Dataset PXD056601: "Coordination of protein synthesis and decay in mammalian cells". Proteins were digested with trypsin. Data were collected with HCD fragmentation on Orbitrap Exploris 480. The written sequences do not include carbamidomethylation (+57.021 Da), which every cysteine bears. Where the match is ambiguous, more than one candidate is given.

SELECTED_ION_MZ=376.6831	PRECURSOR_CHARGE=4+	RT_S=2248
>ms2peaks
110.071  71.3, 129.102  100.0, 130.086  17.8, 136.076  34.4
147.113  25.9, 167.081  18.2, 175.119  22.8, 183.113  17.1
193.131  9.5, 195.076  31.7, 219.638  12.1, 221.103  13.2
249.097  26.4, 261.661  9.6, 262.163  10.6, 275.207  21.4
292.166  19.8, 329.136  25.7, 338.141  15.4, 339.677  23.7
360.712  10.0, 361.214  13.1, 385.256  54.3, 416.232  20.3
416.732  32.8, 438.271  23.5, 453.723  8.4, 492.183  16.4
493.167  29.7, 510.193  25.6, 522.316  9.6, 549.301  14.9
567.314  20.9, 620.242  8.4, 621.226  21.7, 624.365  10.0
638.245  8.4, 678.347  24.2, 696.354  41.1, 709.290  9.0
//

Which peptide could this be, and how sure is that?
AQHEDQVEQ(+0.98)YKK
Confidence in the match: 0.99
Other candidates: -

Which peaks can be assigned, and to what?
110.071 (H immonium), 129.102 (y1-H2O), 130.086 (y1-NH3), 136.076 (Y immonium), 147.113 (y1), 219.638 (y3^2), 275.207 (y2), 339.677 (y5-H2O^2), 438.271 (y3), 510.193 (internal QHED), 549.301 (y4-H2O), 567.314 (y4), 678.347 (y5-H2O), 696.354 (y5), 709.290 (b6)

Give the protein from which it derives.
Prelamin-A/C (Lmna, P48678), residues 250 to 261.

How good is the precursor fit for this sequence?
With a calculated m/z of 376.6823, the error comes to +2.1 ppm.

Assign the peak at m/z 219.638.
The ion y3^2 gives the peak at m/z 219.638; it corresponds to the last 3 residues (YKK), charge 2+.